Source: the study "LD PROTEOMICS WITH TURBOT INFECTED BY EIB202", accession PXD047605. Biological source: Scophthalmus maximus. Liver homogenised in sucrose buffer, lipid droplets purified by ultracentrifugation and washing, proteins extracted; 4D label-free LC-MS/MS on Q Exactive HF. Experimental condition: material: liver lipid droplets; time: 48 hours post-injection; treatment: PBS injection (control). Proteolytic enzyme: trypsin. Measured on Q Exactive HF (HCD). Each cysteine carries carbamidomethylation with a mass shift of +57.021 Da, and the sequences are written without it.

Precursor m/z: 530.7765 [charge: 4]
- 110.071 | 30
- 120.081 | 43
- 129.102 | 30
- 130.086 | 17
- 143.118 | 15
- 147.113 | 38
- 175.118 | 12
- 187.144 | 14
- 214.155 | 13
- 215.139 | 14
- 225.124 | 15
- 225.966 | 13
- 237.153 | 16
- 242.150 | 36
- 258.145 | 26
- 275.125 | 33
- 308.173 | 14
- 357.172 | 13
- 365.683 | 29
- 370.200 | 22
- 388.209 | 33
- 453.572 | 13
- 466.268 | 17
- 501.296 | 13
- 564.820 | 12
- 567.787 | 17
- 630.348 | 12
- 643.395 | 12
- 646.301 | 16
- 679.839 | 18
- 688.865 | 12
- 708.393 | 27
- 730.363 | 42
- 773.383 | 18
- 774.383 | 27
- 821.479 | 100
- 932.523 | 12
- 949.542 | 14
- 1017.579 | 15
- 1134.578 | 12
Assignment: HHILNDMNQFNLHLFVK
Estimated probability: 0.99
PTMs: none
Chemical formula: C97H146N28O24S
Monoisotopic mass: 2119.0785 Da
Matched intensity: 48%
Backbone bonds with an ion: 9 of 16
Order not fixed by the main ion series: N8-Q9, F10-L12, H13-V16
Ion assignments:
m/z 110.071: Imm-H
m/z 120.081: Imm-F
m/z 129.102: y(1)-18
m/z 130.086: y(1)-17
m/z 147.113: y(1)
m/z 215.139: y(5)(3+)
m/z 275.125: b(2)
m/z 308.173: b(5)(2+)
m/z 357.172: b(6)-17(2+)
m/z 365.683: b(6)(2+)
m/z 370.200: b(3)-18
m/z 388.209: b(3)
m/z 501.296: b(4)
m/z 564.820: y(9)-17(2+)
m/z 630.348: y(10)(2+)
m/z 643.395: y(5)
m/z 730.363: b(6)
m/z 1017.579: y(8)